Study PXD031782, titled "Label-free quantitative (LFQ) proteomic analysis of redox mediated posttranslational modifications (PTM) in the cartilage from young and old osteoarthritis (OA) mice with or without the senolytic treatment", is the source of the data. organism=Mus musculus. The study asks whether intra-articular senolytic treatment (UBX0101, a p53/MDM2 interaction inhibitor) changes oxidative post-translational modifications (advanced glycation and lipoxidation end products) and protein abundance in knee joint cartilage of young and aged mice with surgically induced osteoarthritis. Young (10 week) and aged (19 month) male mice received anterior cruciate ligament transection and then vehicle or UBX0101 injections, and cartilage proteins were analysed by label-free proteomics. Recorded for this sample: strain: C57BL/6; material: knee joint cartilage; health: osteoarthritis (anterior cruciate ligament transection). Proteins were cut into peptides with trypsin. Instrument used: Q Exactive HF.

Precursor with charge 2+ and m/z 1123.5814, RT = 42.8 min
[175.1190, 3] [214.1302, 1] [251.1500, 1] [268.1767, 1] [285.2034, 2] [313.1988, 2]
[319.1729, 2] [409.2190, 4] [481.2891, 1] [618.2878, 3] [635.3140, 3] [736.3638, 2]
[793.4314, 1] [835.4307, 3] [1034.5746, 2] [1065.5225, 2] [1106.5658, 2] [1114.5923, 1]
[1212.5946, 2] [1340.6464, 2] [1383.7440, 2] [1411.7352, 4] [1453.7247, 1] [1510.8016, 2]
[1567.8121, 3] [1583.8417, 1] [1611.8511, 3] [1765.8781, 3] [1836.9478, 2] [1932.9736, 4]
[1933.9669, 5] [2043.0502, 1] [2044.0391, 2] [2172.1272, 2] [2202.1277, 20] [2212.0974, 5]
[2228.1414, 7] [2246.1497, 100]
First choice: [Carbamidomethyl]-RVPAPTNLQFTEVTPESFR
Confidence in the match: 90%
Elemental formula: C100H156N28O31
Calculated monoisotopic mass: 2245.1491 Da
Mass error: -0.4 ppm
Share of listed intensity explained: 74%
Bonds covered: 12 of 18
Observed mass: 2245.148 Da
Order not shown by the fragments: P3-A4, P5-N7, T11-E12, P15-E16, S17-F18
Explained peaks: 175.12 y1, 214.13 b1, 285.20 a2, 313.20 b2, 409.22 y3, 481.29 b4, 618.29 y5-17, 635.31 y5, 736.36 y6, 793.43 b7, 835.43 y7, 1034.57 b9, 1065.52 y9, 1212.59 y10, 1340.65 y11, 1383.74 a12, 1411.74 b12, 1453.72 y12, 1510.80 b13, 1611.85 b14, 1765.88 y15, 1933.97 y17, 2246.15 parent